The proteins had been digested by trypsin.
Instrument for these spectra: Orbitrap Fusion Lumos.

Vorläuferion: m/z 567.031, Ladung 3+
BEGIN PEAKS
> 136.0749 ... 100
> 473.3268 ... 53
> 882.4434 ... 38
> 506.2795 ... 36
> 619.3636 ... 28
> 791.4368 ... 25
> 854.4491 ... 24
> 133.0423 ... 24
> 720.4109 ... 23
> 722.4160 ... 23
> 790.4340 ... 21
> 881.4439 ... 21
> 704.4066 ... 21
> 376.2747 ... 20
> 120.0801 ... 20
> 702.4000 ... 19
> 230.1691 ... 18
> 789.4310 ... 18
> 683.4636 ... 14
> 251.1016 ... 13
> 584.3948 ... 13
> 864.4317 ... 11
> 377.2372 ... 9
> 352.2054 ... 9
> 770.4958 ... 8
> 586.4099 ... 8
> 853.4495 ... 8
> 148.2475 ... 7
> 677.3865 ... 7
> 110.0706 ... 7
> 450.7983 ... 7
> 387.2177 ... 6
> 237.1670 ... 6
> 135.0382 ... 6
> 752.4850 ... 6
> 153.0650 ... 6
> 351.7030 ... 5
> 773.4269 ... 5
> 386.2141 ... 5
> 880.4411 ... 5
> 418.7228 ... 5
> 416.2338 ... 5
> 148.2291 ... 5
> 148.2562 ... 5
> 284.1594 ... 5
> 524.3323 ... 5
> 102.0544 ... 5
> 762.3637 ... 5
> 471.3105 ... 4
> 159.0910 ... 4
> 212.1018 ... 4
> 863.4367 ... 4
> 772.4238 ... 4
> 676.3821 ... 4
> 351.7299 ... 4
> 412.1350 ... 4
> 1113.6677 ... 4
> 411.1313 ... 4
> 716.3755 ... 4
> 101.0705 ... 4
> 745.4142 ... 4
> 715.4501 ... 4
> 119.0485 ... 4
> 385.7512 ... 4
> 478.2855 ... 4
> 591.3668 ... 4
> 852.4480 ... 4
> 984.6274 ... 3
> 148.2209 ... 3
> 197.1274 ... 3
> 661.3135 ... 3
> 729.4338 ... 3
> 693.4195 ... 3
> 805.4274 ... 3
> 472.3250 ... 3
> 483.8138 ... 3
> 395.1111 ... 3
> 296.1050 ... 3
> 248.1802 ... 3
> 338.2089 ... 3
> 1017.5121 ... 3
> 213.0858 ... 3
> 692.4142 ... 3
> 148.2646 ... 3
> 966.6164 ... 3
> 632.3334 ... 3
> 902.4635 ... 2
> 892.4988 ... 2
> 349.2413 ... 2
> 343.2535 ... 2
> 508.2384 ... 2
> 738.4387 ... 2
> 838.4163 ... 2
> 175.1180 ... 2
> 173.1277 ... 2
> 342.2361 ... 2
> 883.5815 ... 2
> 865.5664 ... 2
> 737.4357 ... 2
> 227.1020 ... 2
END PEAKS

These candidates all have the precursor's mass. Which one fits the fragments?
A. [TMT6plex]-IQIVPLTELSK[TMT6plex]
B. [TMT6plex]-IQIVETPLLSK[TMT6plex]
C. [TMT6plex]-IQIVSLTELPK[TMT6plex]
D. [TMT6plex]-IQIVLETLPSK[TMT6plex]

[TMT6plex]-IQIVSLTELPK[TMT6plex] (C). Ion matches (b and y): 5 for A, 5 for B, 13 for C and 5 for D.

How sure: very high, 99%
Interpreted peaks:
  101.0705 Imm-Q
  102.0544 Imm-E
  230.1691 tag ion
  237.1670 y2++
  343.2535 b1
  376.2747 y1
  471.3105 b2
  473.3268 y2
  584.3948 b3
  586.4099 y3
  683.4636 b4
  715.4501 y4
  752.4850 b5-H2O
  770.4958 b5
  865.5664 b6-H2O
  883.5815 b6
  966.6164 b7-H2O
  984.6274 b7
  1113.6677 b8